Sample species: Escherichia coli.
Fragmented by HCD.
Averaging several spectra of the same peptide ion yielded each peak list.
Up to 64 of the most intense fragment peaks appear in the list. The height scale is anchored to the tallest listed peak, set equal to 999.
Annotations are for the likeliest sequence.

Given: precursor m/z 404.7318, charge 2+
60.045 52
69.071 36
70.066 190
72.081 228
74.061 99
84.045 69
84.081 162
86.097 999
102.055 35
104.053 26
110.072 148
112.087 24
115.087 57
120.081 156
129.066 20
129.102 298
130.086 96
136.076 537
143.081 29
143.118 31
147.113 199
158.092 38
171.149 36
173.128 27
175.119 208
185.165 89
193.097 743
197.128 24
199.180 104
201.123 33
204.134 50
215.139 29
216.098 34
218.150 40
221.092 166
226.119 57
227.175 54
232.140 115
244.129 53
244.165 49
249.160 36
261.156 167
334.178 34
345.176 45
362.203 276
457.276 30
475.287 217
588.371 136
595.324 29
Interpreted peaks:
147.113	y1 +K
261.156	y2 +N
362.203	y3 +T
475.287	y4 +I
588.371	y5 +I
221.092	b2 +GY
334.178	b3 +I
129.102	y1-H2O
130.086	y1-NH3
244.129	y2-NH3
345.176	y3-NH3
457.276	y4-H2O
193.097	a2
197.128	internal IT-H2O
199.180	internal II-CO
215.139	internal IT
216.098	internal TN
227.175	internal II
74.061	immonium T
84.081	immonium K-NH3
86.097	immonium L/I
136.076	immonium Y
Best hit: GYIITNK - 99%
PTMs: none; Intensity explained: 70%; Backbone bonds with an ion: 5 of 6; From protein: Serine endoprotease DegS (degS, P0AEE3)